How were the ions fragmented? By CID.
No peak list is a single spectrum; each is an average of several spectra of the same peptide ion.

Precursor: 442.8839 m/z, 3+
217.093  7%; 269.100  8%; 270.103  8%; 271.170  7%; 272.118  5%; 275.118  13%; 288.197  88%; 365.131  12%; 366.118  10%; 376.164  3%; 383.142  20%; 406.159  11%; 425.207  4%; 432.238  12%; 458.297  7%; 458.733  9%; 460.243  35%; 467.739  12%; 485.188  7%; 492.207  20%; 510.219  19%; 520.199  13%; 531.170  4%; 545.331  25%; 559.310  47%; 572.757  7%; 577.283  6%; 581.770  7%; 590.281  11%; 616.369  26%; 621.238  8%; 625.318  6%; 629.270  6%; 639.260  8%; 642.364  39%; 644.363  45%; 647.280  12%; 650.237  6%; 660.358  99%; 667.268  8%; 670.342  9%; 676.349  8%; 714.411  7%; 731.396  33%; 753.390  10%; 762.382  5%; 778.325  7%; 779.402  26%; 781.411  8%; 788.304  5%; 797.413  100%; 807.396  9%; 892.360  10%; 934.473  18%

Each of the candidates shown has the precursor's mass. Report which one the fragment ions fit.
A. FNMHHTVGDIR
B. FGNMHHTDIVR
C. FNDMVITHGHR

Answer: A, FNMHHTVGDIR. For the b and y ions, the match counts are 9 for A, 1 for B and 1 for C.

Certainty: 0.99
Explained peaks: 269.100: internal-MH, 271.170: y2-NH3, 272.118: internal-VGD, 275.118: internal-HH, 288.197: y2, 376.164: internal-HHT, 383.142: internal-NMH, 406.159: internal-MHH, 458.733: y8-H2O++, 460.243: y4, 467.739: y8++, 520.199: internal-NMHH, 559.310: y5, 581.770: y10-NH3++, 590.281: y10++, 650.237: b5-NH3, 660.358: y6, 667.268: b5, 779.402: y7-H2O, 797.413: y7, 934.473: y8